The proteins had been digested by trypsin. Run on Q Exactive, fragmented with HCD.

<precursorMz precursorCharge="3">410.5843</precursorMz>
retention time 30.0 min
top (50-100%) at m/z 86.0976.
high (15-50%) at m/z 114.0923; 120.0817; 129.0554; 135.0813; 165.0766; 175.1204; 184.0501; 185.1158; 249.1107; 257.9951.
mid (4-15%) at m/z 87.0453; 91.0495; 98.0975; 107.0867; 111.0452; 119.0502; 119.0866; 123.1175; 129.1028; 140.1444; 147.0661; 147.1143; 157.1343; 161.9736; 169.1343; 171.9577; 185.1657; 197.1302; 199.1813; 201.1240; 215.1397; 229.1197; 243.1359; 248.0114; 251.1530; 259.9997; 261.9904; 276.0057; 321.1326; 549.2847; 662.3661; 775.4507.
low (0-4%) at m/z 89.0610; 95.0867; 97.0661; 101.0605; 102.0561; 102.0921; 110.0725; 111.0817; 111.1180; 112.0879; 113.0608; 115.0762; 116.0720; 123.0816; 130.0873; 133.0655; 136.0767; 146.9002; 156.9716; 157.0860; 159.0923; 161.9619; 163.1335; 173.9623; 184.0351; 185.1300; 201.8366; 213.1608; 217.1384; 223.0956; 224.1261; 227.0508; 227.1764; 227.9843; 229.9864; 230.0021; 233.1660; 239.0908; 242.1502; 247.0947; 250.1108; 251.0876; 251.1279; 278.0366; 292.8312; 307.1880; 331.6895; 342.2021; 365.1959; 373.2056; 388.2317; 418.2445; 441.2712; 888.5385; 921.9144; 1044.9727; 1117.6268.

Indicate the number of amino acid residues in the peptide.
Residues: 10.

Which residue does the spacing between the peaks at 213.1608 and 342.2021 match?
The gap equals 129.0413 and corresponds to glutamate (E), which has a residue mass of 129.0426.

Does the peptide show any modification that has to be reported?
No modification to report.

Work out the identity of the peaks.
86.0976 is imm(L/I), 102.0561 is imm(E), 112.0879 is imm(R-NH3), 175.1204 is y1, 185.1657 is a2, 213.1608 is b2, 331.6895 is y5++, 342.2021 is b3, 388.2317 is y6++, 418.2445 is y3, 549.2847 is y4, 662.3661 is y5, 775.4507 is y6, 888.5385 is y7

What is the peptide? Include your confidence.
{"IVEILLMKDR": 0.99}

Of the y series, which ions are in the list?
y1, y3, y4, y5, y6 and y7.